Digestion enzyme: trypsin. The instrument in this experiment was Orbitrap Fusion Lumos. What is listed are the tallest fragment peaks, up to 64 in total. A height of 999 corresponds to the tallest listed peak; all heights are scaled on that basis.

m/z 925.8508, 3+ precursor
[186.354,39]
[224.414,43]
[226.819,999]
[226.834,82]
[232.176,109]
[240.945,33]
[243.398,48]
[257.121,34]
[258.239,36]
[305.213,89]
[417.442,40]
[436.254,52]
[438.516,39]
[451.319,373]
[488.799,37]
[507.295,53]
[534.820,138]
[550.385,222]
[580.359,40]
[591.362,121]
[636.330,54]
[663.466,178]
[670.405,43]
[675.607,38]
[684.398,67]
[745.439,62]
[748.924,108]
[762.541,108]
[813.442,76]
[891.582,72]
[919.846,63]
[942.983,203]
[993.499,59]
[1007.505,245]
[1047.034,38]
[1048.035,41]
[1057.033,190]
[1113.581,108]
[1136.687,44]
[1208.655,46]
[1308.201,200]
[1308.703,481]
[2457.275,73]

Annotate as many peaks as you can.
y(1) at 451.319, b(12)++ at 1007.505, y(2) at 550.385, b(11)++ at 942.983, b(13)++ at 1057.033, y(3) at 663.466, b(4)++ at 534.820, b(5)++ at 591.362, b(7)++ at 748.924, b(14)++ at 1113.581, y(4) at 762.541, cleaved tag at 305.213, b(8)++ at 813.442, y(5) at 891.582, b(6)++ at 684.398, parent-H2O+++ at 919.846, b(3) at 636.330, b(2) at 507.295, b(1) at 436.254, b(13)-H2O++ at 1048.035

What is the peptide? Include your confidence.
(+304.21)-MAEK(+304.21)IWEEGSDEVLVK(+304.21) - 0.99

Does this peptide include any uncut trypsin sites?
The chain stayed uncut after K4, which makes 1.

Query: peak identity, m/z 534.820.
Ion: b(4)++. m/z: 534.820. Corresponds to the first 4 residues (MAEK), charge 2+.